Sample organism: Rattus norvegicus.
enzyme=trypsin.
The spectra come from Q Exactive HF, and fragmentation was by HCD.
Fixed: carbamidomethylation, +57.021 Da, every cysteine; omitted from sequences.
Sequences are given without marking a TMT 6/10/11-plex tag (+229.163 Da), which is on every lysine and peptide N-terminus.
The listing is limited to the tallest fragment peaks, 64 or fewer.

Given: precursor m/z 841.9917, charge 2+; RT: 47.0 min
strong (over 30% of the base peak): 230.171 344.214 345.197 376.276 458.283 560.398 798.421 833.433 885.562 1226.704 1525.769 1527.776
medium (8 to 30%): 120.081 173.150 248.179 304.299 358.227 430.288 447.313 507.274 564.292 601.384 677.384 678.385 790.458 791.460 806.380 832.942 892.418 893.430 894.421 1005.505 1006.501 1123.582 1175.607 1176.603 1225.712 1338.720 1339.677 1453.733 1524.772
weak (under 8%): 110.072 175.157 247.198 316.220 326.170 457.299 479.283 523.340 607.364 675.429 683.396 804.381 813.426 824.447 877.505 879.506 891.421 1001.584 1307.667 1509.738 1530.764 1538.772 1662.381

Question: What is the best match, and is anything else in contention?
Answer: {"DLPQDPLDLAK": "99%"}

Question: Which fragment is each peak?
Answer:
376.276  y(1)
447.313  y(2)
560.398  y(3)
675.429  y(4)
885.562  y(6)
1225.712  y(9)
345.197  b(1)
458.283  b(2)
683.396  b(4)
798.421  b(5)
1123.582  b(8)
430.288  a(2)
326.170  internal DPL
230.171  cleaved tag

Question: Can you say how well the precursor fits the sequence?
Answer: +1.9 ppm, based on a calculated m/z of 841.9901.

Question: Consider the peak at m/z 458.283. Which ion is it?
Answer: m/z 458.283 corresponds to b(2), i.e. the first 2 residues (DL), charge 1+.

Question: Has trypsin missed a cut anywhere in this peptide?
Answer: Missed sites: 0.

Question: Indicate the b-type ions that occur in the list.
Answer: b1, b2, b4, b5 and b8.